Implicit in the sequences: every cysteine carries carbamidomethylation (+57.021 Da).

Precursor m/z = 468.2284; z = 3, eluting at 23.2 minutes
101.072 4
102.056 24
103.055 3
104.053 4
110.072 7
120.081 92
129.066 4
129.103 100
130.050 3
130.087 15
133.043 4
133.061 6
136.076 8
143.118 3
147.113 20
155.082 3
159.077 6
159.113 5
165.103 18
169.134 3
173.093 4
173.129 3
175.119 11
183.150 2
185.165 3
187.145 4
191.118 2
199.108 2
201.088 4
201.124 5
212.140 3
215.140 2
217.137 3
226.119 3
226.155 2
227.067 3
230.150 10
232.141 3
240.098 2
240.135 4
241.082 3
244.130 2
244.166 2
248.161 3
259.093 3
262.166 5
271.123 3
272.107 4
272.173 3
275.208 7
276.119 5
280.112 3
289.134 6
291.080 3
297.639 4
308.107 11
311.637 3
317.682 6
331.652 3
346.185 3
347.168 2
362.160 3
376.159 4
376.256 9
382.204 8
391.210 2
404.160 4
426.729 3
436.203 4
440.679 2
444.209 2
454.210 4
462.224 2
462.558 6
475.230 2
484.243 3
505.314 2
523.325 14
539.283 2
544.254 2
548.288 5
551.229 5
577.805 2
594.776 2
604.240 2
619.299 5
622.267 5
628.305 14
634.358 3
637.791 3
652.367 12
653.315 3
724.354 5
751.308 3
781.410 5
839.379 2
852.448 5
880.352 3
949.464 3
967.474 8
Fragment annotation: 147.113 = y(1), 275.208 = y(2), 376.256 = y(3), 523.325 = y(4), 262.166 = y(4)^2+, 652.367 = y(5), 781.410 = y(6), 391.210 = y(6)^2+, 852.448 = y(7), 426.729 = y(7)^2+, 967.474 = y(8), 484.243 = y(8)^2+, 548.288 = y(9)^2+, 628.305 = y(10)^2+, 308.107 = b(2), 436.203 = b(3), 551.229 = b(4), 276.119 = b(4)^2+, 622.267 = b(5), 311.637 = b(5)^2+, 751.308 = b(6), 376.159 = b(6)^2+, 880.352 = b(7), 440.679 = b(7)^2+, 129.103 = y(1)-18, 130.087 = y(1)-17, 505.314 = y(4)-18, 634.358 = y(5)-18, 317.682 = y(5)-18^2+, 382.204 = y(6)-18^2+, 949.464 = y(8)-18, 539.283 = y(9)-18^2+, 619.299 = y(10)-18^2+, 280.112 = a(2), 462.224 = precursor-18^3+, 462.558 = precursor-17^3+, 173.093 = int AE-28, 201.088 = int AE, 212.140 = int TK-18, 230.150 = int TK, 241.082 = int EE-18, 244.130 = int KN(+0.98), 259.093 = int EE, 289.134 = int CK, 404.160 = int CKN(+0.98), 444.209 = int KN(+0.98)AE, 102.056 = Imm-E, 120.081 = Imm-F, 133.043 = Imm-C(cam)
Hits: {"FCKN(+0.98)AEEFTKK": "99%"}
Backbone bonds with an ion: 10 of 10
Precursor neutral mass: 1401.663 Da
Residues whose order the peaks leave open: none

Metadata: Organism of origin: Homo sapiens. Conditions of this sample: strain: K562; material: cytoplasmic fraction; extract: total protein; method: nanoLC-MS/MS Q Exactive Plus, data-dependent. For digestion, trypsin was used. Spectra were acquired by HCD fragmentation.